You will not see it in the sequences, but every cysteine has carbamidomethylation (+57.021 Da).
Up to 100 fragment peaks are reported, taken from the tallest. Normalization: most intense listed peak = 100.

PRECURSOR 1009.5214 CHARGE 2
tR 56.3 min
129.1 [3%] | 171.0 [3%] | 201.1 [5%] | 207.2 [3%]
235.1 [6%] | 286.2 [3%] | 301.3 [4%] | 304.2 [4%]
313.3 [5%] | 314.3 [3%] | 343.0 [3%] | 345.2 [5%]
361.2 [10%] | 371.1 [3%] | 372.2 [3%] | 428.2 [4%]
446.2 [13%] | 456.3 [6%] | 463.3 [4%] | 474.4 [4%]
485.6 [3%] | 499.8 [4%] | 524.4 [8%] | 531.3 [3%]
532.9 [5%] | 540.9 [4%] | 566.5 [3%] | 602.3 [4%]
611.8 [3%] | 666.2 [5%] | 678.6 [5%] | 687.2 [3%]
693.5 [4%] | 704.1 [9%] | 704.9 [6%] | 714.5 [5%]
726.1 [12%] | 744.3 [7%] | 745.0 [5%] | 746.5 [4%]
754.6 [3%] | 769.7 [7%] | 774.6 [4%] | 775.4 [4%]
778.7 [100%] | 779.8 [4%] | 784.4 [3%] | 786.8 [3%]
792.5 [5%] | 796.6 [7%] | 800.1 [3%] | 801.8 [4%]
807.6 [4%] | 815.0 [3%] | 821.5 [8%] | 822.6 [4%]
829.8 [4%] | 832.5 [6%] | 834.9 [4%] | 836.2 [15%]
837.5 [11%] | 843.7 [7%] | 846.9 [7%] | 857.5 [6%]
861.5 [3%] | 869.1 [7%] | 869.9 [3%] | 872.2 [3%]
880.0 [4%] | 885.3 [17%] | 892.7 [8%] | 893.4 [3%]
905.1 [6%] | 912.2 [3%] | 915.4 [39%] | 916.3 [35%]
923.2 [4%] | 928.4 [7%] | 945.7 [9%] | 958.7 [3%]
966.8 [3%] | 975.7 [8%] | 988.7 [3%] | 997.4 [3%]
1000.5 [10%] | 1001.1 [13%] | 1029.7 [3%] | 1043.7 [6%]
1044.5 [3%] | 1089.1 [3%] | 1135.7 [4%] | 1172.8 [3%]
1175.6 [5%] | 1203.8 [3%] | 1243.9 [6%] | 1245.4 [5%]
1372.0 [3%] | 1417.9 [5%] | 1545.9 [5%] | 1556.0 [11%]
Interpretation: YAIDPSKAEAEVGWRPTK
Confidence: 0.99
Not ruled out: nothing close
Formula: C91H140N24O28 | Calculated monoisotopic mass: 2017.0269 Da | Observed mass: 2017.028 Da | Order not shown by the fragments: Y1-A2, P5-A8, A10-E11, V12-R15, P16-K18
Fragment ions: [(843.7, "y7"), (1043.7, "y9"), (1172.8, "y10"), (1556.0, "y14"), (778.7, "y14 2+"), (836.2, "y15 2+"), (892.7, "y16 2+"), (463.3, "b4"), (975.7, "b9"), (1175.6, "b11"), (837.5, "b15 2+"), (958.7, "b9-NH3"), (1029.7, "b10-NH3"), (207.2, "a2"), (1000.5, "precursor-H2O 2+"), (1044.5, "y9 iso1")]

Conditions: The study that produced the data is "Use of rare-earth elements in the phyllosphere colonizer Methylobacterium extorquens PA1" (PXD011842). The sample was obtained from Methylorubrum extorquens PA1. Proteins were cut into peptides with trypsin. The instrument was Orbitrap Fusion, and the fragmentation method was HCD. Fragment masses are of low resolution, good to about 0.5 m/z.